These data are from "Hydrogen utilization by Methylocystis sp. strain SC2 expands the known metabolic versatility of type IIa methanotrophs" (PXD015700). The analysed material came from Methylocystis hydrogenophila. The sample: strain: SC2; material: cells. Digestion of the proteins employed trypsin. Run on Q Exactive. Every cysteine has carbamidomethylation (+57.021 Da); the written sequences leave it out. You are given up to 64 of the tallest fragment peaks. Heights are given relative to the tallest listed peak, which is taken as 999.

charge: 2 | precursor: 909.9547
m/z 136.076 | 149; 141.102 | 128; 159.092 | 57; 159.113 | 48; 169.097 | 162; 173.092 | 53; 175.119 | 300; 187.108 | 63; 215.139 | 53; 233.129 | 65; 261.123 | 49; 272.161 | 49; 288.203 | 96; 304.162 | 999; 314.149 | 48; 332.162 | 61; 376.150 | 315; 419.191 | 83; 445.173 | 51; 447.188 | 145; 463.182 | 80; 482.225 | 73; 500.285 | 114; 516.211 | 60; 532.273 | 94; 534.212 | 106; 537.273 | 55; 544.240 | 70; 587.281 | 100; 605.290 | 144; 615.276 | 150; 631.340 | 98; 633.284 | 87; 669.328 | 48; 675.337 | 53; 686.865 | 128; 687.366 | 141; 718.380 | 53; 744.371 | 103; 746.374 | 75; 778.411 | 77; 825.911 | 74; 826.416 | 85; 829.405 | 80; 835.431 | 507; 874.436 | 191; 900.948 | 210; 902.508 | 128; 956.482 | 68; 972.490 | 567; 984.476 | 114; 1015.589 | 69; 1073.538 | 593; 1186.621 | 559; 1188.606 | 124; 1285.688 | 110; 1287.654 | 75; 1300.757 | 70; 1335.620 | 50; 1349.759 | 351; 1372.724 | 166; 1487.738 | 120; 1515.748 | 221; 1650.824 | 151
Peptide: no reliable match